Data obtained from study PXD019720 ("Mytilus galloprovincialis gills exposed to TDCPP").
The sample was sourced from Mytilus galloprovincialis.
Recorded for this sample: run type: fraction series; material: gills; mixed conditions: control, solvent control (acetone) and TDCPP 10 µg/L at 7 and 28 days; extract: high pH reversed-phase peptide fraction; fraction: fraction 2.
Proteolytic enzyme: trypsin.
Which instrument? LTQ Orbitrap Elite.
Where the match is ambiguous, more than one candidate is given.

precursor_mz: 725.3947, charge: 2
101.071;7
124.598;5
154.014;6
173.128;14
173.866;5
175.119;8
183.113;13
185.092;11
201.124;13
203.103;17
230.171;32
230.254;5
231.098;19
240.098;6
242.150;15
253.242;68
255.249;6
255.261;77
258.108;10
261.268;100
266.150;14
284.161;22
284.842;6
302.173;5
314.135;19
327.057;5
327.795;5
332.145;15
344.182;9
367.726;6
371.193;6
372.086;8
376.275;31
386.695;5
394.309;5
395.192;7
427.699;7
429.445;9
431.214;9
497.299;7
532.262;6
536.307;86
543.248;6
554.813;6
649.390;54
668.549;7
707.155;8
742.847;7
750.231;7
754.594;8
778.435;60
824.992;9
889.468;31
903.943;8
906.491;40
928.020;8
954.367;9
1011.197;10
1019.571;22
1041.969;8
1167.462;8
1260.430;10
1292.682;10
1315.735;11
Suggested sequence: VTTELQEIC(+57.02)K(+229.16)
Confidence: 0.99
Competing matches: none
Error: +0.1 ppm
Explained intensity: 45%
Cleavages seen: 8 of 9
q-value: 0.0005
Source protein: 14-3-3 protein epsilon (MGAL_10B065428, A0A8B6HI14)
Assignments: y2 (536.307) | y4 (778.435) | y3 (649.390) | y5 (906.491) | cleaved tag (230.171) | y5-NH3 (889.468) | y1 (376.275) | b3-H2O (284.161) | y6 (1019.571) | int(TTE-H2O) (314.135) | int(TTE) (332.145) | a2 (173.128) | b2-H2O (183.113) | b2 (201.124) | int(TEL) (344.182) | b4 (431.214) | imm(Q) (101.071) | int(ELQ) (371.193) | b3 (302.173)